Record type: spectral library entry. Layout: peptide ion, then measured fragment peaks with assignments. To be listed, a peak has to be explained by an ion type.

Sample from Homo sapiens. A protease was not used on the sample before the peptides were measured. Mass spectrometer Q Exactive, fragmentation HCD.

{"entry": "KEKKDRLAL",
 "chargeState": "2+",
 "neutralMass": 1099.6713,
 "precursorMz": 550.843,
 "ms2": {"84.045": [10.0, "E-H2O immonium"], "84.081": [92.8, "K-NH3 immonium"], "86.097": [26.9, "L/I immonium"], "101.108": [10.6, "a1"], "102.055": [11.0, "E immonium"], "132.102": [9.4, "y1"], "240.134": [69.3, "b2-H2O"], "241.119": [10.4, "b2-NH3"], "258.145": [24.3, "b2"], "386.239": [14.0, "b3"], "422.274": [33.8, "y7²⁺"], "449.778": [12.4, "b7²⁺"], "472.326": [18.5, "y4"], "476.289": [3.2, "b8-H2O²⁺"], "476.784": [14.4, "b8-NH3²⁺"], "477.791": [28.9, "y8-H2O²⁺"], "485.297": [54.0, "b8²⁺"], "486.797": [33.4, "y8²⁺"], "514.336": [8.3, "b4"], "541.840": [41.6, "parent-H2O²⁺"], "542.332": [100.0, "parent-NH3²⁺"], "587.351": [32.0, "y5"], "629.365": [3.6, "b5"], "715.445": [50.8, "y6"], "843.539": [92.0, "y7"], "972.585": [62.3, "y8"]}}
Confidence: very high

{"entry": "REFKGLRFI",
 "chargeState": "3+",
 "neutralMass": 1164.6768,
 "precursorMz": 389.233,
 "ms2": {"84.045": [19.4, "E-H2O immonium"], "84.081": [51.7, "K-NH3 immonium"], "86.097": [100.0, "L/I immonium"], "102.055": [12.9, "E immonium"], "120.081": [88.7, "F immonium"], "132.102": [27.0, "y1"], "286.151": [31.5, "b2"], "405.224": [31.8, "a3"], "433.219": [32.6, "b3"], "435.273": [13.0, "y3"], "548.355": [11.3, "y4"], "561.314": [9.8, "b4"], "605.377": [78.7, "y5"]}}
Confidence: very high

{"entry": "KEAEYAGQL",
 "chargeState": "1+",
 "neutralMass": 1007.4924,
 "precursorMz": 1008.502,
 "ms2": {"84.081": [55.8, "K-NH3 immonium"], "86.097": [7.9, "L/I immonium"], "136.076": [10.1, "Y immonium"], "186.088": [7.5, "int. GQ"], "257.126": [6.9, "int. AGQ"], "258.145": [12.2, "b2"], "329.183": [14.1, "b3"], "364.150": [16.7, "int. AEY"], "420.187": [14.0, "int. YAGQ"], "435.190": [13.3, "int. AEYA"], "440.213": [12.4, "b4-H2O"], "458.224": [32.0, "b4"], "551.286": [16.9, "y5"], "593.297": [17.2, "a5"], "603.281": [14.1, "b5-H2O"], "621.288": [56.6, "b5"], "664.334": [17.2, "a6"], "674.322": [15.3, "b6-H2O"], "680.333": [7.5, "y6"], "692.324": [95.2, "b6"], "731.340": [10.2, "b7-H2O"], "749.346": [41.9, "b7"], "751.364": [6.6, "y7"], "849.414": [8.5, "a8"], "859.393": [11.8, "b8-H2O"], "860.379": [22.5, "b8-NH3"], "877.405": [100.0, "b8"], "990.489": [26.3, "parent-H2O"], "991.478": [40.4, "parent-NH3"]}}
Confidence: very high

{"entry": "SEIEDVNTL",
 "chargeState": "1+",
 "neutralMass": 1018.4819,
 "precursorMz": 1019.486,
 "ms2": {"72.081": [9.7, "V immonium"], "86.097": [33.8, "L/I immonium"], "215.139": [11.8, "y2-H2O"], "217.082": [39.8, "b2"], "329.182": [26.4, "y3-H2O"], "330.165": [57.4, "b3"], "344.144": [10.3, "int. EDV"], "358.161": [48.6, "int. IED"], "428.250": [11.9, "y4-H2O"], "429.238": [22.3, "y4-NH3"], "430.193": [17.4, "int. DVNT"], "441.200": [10.8, "b4-H2O"], "457.229": [14.3, "int. IEDV"], "459.209": [27.3, "b4"], "544.262": [21.4, "y5-NH3"], "556.225": [52.7, "b5-H2O"], "574.236": [100.0, "b5"], "645.310": [34.5, "a6"], "655.293": [41.7, "b6-H2O"], "672.322": [12.3, "y6-H2O"], "673.304": [73.8, "b6"], "787.345": [12.9, "b7"]}}
Confidence: very high

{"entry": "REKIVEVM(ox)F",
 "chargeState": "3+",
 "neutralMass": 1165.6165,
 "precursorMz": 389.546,
 "ms2": {"84.045": [3.4, "E-H2O immonium"], "84.081": [4.9, "K-NH3 immonium"], "86.097": [30.0, "L/I immonium"], "102.055": [5.4, "E immonium"], "120.081": [100.0, "F immonium"], "166.086": [38.8, "y1"], "198.621": [2.3, "b3-H2O²⁺"], "201.124": [6.7, "int. VE-CO"], "229.118": [10.4, "int. VE"], "249.123": [4.9, "y2-CH4SO"], "255.163": [7.5, "b4-H2O²⁺"], "264.168": [8.0, "b4²⁺"], "286.151": [4.1, "b2"], "313.704": [4.2, "b5²⁺"], "348.191": [3.0, "y3-CH4SO"], "368.213": [42.5, "parent-CH4SO³⁺"], "378.224": [12.6, "b6²⁺"], "414.250": [26.5, "b3"], "418.754": [2.6, "b7-H2O²⁺"], "427.758": [41.2, "b7²⁺"], "477.235": [5.9, "y4-CH4SO"], "499.337": [2.7, "a4"], "501.279": [3.0, "b8²⁺"], "527.332": [4.5, "b4"], "576.303": [14.1, "y5-CH4SO"], "626.398": [8.7, "b5"], "737.431": [5.7, "b6-H2O"], "755.439": [7.4, "b6"]}}
Confidence: very high